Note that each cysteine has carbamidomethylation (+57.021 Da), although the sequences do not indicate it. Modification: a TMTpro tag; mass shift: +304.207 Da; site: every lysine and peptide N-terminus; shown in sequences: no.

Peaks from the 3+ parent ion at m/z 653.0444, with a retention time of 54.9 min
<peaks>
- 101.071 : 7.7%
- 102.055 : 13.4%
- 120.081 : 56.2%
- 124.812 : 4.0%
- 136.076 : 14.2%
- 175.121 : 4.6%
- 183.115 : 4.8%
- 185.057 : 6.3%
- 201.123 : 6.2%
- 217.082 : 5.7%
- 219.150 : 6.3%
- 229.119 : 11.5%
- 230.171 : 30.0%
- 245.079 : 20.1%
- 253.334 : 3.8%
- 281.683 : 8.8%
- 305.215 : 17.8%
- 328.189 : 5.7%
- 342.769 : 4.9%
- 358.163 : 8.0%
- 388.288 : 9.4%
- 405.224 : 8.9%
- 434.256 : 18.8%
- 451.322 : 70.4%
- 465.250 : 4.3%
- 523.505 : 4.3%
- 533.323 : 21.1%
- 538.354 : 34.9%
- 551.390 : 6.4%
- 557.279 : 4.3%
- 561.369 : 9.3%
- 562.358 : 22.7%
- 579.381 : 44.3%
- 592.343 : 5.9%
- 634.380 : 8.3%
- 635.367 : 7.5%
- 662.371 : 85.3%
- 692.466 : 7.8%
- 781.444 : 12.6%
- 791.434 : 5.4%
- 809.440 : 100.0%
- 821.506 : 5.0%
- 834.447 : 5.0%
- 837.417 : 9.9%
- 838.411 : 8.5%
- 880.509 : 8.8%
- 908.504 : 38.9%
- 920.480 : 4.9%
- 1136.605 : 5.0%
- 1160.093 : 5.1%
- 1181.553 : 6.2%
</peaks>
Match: EVEFVLDEIQK [0.99]
Modified residues: only the fixed ones
Elemental formula: C77[13C]14H147N15[15N]4O27
Monoisotopic mass: 1956.1065 Da
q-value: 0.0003
Protein: Attractin-like protein 1 (Atrnl1, Q6A051)
Position in protein: 790-800
Organism: Mus musculus
Precursor neutral mass: 1956.111 Da
Peak identities: imm Q at 101.07, imm E at 102.06, imm F at 120.08, int VE-CO at 201.12, int DE-CO at 217.08, int VE at 229.12, int DE at 245.08, y2-NH3^2 at 281.68, intact tag at 305.22, int VLD at 328.19, int LDE at 358.16, b1 at 434.26, y1 at 451.32, b2 at 533.32, y2-H2O at 561.37, y2-NH3 at 562.36, y2 at 579.38, a3 at 634.38, b3 at 662.37, y3 at 692.47, a4 at 781.44, b4-H2O at 791.43, b4 at 809.44, y4 at 821.51, a5 at 880.51, b5 at 908.50, b7 at 1136.61

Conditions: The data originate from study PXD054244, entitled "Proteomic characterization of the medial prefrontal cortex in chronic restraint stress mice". The specimen is from Mus musculus. Cleavage enzyme: trypsin. MS/MS acquired on Orbitrap Fusion Lumos.